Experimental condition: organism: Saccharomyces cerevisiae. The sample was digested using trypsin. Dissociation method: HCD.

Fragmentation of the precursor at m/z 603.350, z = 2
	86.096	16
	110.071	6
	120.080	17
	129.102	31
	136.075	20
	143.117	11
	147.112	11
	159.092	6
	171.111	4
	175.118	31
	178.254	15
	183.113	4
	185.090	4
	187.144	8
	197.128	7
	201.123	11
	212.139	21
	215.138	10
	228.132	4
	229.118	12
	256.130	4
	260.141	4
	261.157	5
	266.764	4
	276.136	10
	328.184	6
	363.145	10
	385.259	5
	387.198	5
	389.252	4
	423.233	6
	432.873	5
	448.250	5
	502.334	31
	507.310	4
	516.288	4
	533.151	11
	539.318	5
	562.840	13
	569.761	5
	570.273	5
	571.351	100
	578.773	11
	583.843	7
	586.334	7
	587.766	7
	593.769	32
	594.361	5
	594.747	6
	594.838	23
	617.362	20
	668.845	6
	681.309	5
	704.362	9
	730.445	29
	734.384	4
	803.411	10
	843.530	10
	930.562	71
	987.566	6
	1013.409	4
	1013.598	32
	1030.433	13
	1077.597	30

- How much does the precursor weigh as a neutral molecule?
  1204.685 Da. Working: subtract the proton mass 1.00728 from the m/z, then multiply by 2.

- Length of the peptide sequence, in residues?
  Number of residues: 10.

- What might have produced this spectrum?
    KM[Oxidation]SLIDLLTR - secure

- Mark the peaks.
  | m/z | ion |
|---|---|
| 571.351 | precursor-CH4SO++ |
| 930.562 | y8 |
| 1013.598 | y9-CH4SO |
| 502.334 | y4 |
| 175.118 | y1 |
| 1077.597 | y9 |
| 730.445 | y6 |
| 594.838 | precursor-NH3++ |
| 212.139 | b2-CH4SO |
| 617.362 | y5 |
| 86.096 | immonium L/I |
| 843.530 | y7 |
| 276.136 | b2 |
| 704.362 | b6 |
| 389.252 | y3 |

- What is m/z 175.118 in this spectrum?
  The peak at m/z 175.118 is y1: the last residue (R), charge 1+.

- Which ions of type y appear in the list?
  y1, y3, y4, y5, y6, y7, y8 and y9.

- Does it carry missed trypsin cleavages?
  Cleavage did not occur after K1; the total is 1.